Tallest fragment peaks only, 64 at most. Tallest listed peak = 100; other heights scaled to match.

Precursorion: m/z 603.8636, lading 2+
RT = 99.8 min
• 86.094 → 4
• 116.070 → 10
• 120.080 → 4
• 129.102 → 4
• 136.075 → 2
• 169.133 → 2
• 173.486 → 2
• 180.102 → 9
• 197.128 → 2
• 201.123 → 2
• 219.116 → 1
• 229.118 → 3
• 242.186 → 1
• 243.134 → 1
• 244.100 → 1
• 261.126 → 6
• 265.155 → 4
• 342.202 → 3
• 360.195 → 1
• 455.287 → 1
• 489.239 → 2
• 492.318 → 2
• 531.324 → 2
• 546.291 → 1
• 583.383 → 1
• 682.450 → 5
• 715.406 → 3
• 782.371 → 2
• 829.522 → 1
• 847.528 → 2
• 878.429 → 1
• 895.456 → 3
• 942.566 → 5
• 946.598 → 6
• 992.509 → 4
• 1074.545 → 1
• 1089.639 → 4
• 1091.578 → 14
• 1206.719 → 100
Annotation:
precursor	1206.72
y8	946.60
b2	261.13
b8	942.57
b9	1089.64
immonium L/I	86.09
immonium F	120.08
y2	265.16
b6	715.41
int VEL	342.20
y4	492.32
b2-CH4SO	197.13
y7	847.53
b4	489.24
b3	360.20
y7-H2O	829.52
int VELL	455.29
Interpretation: LM(ox)VELLKVFV
Assignment confidence: 99%
Mass error: +2.7 ppm
Bonds covered: 6 of 9
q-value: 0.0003
Stretches of unproven order: L1-M2, K7-V8

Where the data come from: Taxonomy: Homo sapiens. Sample conditions: run type: fraction series; strain: SK-N-MC expressing HLA-A*02:01; material: cells; health: Ewing sarcoma; treatment: untreated; extract: HLA class I peptides (bb7.2 immunoprecipitation); fraction: 1. Prep note: protease digestion skipped. Instrument for these spectra: Orbitrap Fusion.